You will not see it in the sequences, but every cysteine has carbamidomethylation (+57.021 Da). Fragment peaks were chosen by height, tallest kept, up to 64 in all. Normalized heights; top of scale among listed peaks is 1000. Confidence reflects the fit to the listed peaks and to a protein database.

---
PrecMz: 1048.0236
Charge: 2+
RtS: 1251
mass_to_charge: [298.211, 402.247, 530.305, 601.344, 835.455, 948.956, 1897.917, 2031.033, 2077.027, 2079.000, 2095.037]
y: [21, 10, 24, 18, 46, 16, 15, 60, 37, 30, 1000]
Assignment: VVVAGGQESM(ox)SQAPHAQNLR (90%)
Formula: C86H143N29O30S | Theoretical neutral mass: 2094.0276 Da | Precursor error: +2.4 ppm | Backbone bonds with an ion: 6 of 19 | Organism: Caulobacter vibrioides | Observed mass: 2094.033 Da | Order not fixed by the main ion series: A4-A13, P14-H15, N18-R20
Explained peaks:
298.211: b3
402.247: y3
530.305: y4
601.344: y5
835.455: y7
948.956: y18²⁺
2095.037: p

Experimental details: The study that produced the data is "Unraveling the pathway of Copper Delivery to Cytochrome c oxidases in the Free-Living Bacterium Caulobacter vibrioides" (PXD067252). The sample was taken from Caulobacter vibrioides NA1000. Conditions of this sample: strain: NA1000; material: whole cells. Protease for the digest: trypsin. Acquired on timsTOF Pro.